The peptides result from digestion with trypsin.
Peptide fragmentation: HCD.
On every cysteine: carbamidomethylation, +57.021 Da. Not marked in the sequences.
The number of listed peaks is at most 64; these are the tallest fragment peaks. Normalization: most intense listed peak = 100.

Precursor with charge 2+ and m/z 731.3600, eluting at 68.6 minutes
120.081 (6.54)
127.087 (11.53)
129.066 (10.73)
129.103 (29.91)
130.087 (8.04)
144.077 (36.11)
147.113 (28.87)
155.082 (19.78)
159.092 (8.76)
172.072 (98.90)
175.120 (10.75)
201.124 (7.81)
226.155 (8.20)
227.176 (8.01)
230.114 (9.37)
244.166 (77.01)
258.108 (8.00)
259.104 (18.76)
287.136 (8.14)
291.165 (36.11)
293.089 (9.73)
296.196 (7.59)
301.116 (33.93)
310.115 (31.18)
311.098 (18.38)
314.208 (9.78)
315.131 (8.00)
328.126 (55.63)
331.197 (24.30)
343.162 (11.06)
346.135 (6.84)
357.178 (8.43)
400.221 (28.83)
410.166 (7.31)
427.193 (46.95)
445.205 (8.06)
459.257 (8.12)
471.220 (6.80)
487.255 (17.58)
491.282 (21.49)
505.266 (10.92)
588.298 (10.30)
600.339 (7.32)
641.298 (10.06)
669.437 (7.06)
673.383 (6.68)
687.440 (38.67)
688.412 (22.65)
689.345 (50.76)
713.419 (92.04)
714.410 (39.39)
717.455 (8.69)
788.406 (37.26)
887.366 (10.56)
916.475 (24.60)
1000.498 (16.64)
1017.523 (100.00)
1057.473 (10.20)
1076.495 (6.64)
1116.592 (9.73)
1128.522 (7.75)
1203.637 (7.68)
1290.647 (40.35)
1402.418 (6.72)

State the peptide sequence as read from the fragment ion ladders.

The neutral mass of the precursor (m/z 731.3600, 2+) is 1460.705 Da.

y ladder, starting at 19.018 for water plus a proton, read from the C-terminus:
y1 147.113: +128.095 = K
y2 244.166: +97.053 = P
y3 331.197: +87.031 = S
y4 459.257: +128.060 = Q
y5 588.298: +129.041 = E
y6 689.345: +101.047 = T
y8 916.475: +227.130 = a gap (could be A + R, or L/I + N, or Q + V, in either order)
y9 1017.523: +101.048 = T
y10 1116.592: +99.069 = V
y12 1290.647: +174.055 = maybe S + S
Step from the last y ion to MH+: 171.07 = a gap (could be G + N, in either order)

Starting from a proton (1.007), the b series reads from the N-terminus:
b? 172.072: +171.065 = a gap (could be G + N, in either order)
b? 259.104: +87.032 = S
b? 346.135: +87.031 = S
b? 445.205: +99.070 = V

That gives {171.065}SSVT{227.130}TEQSPK; these steps do not settle the rest.

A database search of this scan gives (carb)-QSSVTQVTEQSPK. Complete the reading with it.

171.065: (carb)-Q, 171.064 by calculation
227.130: QV, 227.127 by calculation
Calculated mass 1460.711 Da; observed 1460.705 Da.

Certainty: probable
Fragment matches:
1017.52: y9
172.07: b1
244.17: y2
328.13: b3-H2O
689.35: y6
427.19: b4-H2O
1290.65: y12
144.08: a1
129.10: y1-H2O
147.11: y1
916.48: y8
331.20: y3
259.10: b2
1000.50: y9-NH3
588.30: y5
1116.59: y10
230.11: internal TQ
226.16: y2-H2O
459.26: y4
445.21: b4
130.09: y1-NH3
258.11: internal EQ
201.12: internal VT
346.14: b3